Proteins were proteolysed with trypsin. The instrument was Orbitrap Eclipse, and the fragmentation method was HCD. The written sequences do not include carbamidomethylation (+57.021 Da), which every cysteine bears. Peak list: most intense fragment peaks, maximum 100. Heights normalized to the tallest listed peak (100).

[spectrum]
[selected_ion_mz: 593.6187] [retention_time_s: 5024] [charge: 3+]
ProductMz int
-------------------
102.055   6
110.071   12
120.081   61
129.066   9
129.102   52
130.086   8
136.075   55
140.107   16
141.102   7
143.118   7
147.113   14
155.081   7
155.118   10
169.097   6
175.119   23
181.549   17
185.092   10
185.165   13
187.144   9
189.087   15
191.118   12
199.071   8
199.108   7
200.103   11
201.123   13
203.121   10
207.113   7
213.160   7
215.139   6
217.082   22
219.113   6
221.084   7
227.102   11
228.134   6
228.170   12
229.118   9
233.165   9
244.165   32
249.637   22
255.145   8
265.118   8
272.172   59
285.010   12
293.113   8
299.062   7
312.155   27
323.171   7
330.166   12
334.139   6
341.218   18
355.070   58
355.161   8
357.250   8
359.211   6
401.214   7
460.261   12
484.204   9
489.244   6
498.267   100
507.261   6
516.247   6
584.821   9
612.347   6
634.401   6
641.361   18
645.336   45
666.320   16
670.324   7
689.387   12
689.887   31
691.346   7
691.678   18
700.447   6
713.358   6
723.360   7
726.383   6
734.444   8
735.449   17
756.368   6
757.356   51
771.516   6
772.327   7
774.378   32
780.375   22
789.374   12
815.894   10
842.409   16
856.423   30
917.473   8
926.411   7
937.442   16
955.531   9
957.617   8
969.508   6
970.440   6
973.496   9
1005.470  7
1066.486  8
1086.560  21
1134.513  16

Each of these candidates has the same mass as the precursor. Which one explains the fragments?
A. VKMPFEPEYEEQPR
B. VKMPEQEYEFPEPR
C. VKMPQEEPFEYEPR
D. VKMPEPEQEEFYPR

The peptide is VKMPEQEYEFPEPR (B).

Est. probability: 99%
What each peak is:
102.055 imm E
120.081 imm F
136.075 imm Y
175.119 y_1
228.170 b_2
249.637 y_4²⁺
255.145 y_2-NH3
272.172 y_2
323.171 y_5²⁺
355.161 internal PEQ
359.211 b_3
401.214 y_3
484.204 internal PEQE
498.267 y_4
645.336 y_5
713.358 b_6
756.368 y_6-H2O
757.356 y_6-NH3
774.378 y_6
842.409 b_7
937.442 y_7
1005.470 b_8
1066.486 y_8
1134.513 b_9